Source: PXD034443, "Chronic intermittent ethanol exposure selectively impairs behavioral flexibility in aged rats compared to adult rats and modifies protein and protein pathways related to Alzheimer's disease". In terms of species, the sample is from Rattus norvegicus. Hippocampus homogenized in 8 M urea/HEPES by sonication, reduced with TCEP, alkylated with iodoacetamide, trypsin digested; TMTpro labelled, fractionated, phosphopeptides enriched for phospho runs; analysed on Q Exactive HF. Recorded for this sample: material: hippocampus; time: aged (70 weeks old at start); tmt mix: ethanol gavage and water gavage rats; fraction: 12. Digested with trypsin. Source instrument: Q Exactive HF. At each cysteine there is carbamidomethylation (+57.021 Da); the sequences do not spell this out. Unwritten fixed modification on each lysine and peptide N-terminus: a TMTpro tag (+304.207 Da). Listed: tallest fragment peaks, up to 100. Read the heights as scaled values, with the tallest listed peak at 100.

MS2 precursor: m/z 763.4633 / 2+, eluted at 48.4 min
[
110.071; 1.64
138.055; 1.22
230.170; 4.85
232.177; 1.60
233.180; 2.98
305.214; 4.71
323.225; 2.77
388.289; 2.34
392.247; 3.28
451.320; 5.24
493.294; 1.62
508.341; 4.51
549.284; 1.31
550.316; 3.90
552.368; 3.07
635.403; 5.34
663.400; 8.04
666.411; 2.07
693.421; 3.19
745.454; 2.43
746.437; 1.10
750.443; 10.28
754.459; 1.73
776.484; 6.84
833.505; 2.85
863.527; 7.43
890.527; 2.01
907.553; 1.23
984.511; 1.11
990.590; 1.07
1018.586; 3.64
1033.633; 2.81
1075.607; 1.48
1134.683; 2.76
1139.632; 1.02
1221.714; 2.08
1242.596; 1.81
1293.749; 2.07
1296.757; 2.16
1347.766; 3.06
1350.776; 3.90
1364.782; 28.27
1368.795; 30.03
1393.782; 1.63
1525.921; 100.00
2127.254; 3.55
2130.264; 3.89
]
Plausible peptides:
- STGILGGQGK | 0.99
Mods: only the fixed ones
Elemental formula: C54[13C]14H118N14[15N]4O20
Calculated mass: 1524.9121 Da
Precursor error: -0.0 ppm
Explained intensity: 62%
Cleavages seen: 9 of 9
Source protein: 1-phosphatidylinositol 3-phosphate 5-kinase (Pikfyve, A0A8I5YBG1)
Protein positions: 2084-2093
Taxon: Rattus norvegicus
Observed mass: 1524.912 Da
Stretches of unproven order: none
Peaks accounted for: 451.320: y1, 508.341: y2, 693.421: y4, 750.443: y5, 863.527: y6, 1033.633: y8, 1134.683: y9, 392.247: b1, 493.294: b2, 550.316: b3, 663.400: b4, 776.484: b5, 833.505: b6, 890.527: b7, 1018.586: b8, 1075.607: b9, 635.403: a4, 990.590: a8, 754.459: precursor-H2O 2+, 1525.921: precursor, 305.214: tag ion